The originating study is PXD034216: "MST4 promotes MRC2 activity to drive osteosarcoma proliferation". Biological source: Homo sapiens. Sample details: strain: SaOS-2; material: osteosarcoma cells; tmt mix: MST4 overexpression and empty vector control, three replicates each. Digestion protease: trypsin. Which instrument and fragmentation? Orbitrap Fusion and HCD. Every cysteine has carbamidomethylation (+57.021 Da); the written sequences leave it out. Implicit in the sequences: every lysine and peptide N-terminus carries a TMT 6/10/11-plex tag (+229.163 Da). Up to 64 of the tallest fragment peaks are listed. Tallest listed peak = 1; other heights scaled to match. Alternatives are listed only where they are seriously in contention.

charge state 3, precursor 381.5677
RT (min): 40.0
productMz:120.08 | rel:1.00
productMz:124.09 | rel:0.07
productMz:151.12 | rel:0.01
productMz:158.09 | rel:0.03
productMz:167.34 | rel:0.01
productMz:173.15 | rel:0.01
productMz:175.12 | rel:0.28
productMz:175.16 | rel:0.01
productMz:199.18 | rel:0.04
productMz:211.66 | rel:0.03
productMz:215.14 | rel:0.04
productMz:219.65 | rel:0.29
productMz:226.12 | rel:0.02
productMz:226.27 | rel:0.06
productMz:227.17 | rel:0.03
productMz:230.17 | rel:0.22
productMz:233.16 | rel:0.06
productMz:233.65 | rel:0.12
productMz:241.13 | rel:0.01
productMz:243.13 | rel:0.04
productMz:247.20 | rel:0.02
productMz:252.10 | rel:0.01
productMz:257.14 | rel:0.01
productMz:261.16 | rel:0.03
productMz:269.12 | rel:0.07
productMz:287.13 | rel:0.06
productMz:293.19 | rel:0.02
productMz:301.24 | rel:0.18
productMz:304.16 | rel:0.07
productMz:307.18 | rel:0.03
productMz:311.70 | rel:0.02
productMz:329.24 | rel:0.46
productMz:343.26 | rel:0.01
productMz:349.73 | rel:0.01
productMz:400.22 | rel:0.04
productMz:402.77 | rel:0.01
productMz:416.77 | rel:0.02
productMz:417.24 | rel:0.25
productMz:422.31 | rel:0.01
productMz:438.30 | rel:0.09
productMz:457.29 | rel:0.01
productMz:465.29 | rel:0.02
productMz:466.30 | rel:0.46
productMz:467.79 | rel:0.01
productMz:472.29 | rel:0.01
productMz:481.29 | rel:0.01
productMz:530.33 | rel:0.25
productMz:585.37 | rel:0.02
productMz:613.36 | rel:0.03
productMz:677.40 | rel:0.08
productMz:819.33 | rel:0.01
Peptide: VHFLLER
Est. probability: 0.99
Other contenders: none close
Monoisotopic mass: 1141.6811 Da
Precursor error: +0.2 ppm
Intensity explained: 83%
Bonds covered: 6 of 6
Organism: Homo sapiens
Explained peaks:
ion	m/z
Imm-F	120.08
y1-NH3+	158.09
y1+	175.12
int(LL-CO)	199.18
int(LE-CO)	215.14
int(LL)	227.17
whole tag	230.17
int(FL-CO)	233.16
b2++	233.65
int(LE)	243.13
int(FL)	261.16
y2-NH3+	287.13
a1+	301.24
y2+	304.16
b3++	307.18
b1+	329.24
y3-NH3+	400.22
y3+	417.24
a2+	438.30
b2+	466.30
y4+	530.33
a3+	585.37
b3+	613.36
y5+	677.40